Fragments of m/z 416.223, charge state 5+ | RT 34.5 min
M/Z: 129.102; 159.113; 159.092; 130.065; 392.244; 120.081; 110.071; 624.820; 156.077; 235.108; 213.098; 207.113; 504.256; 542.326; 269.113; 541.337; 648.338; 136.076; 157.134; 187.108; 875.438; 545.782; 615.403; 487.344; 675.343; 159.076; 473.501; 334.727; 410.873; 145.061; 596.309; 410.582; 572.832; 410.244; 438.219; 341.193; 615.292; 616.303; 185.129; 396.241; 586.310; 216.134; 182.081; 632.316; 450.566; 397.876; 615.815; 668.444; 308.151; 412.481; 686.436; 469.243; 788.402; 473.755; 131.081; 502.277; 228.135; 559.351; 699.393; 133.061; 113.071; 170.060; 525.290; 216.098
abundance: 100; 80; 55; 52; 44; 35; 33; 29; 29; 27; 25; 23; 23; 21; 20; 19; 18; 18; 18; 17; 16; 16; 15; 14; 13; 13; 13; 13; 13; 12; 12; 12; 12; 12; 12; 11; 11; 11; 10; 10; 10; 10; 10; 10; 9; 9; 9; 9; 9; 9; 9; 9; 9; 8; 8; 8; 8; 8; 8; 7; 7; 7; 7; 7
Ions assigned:
imm H	110.071
internal TG-CO	131.081
imm Y	136.076
internal SG	145.061
y1	156.077
internal TG	159.076
imm W	159.092
a2	159.113
b2	187.108
y2	213.098
internal SK	216.134
internal LN	228.135
y5-NH3 2+	308.151
y3	341.193
y11 3+	397.876
y8 2+	438.219
y13 3+	450.566
y4	504.256
b5	542.326
y10 2+	545.782
y11 2+	596.309
y5-NH3	615.292
y12-H2O 2+	615.815
y12-NH3 2+	616.303
y12 2+	624.820
y5	632.316
y13 2+	675.343
y7	788.402
y8	875.438
Top hit: SVKLNWTGTSKSGVQYKGH (99%)
Modifications: none
Molecular formula: C92H145N27O28
Calculated monoisotopic mass: 2076.0752 Da
Backbone bonds with an ion: 13 of 18
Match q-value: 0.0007
From protein: Activator of 90 kDa heat shock protein ATPase homolog 1 (AHSA1, O95433)
Protein's organism: Homo sapiens
Neutral mass: 2076.079 Da
Order taken from the database: S1-V2, K3-N5, S10-K11, G13-V14

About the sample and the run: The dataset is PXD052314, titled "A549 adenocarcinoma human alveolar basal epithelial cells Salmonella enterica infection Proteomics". The study's record names Escherichia coli and Homo sapiens. The study asks whether proteasome-derived peptides act as antimicrobial defense peptides and how proteasome composition changes during bacterial infection. A549 lung epithelial cells were infected with Salmonella enterica for 1 or 4 hours in triplicate and analysed by whole-cell shotgun proteomics, peptidomics of proteasome-derived peptides (MAPP) and proteasome pull-down proteomics. Sample conditions: strain: A549; material: cells. Measurement was carried out with no protease digestion. For these measurements the instrument was Orbitrap Exploris 480 and fragmentation was done by HCD.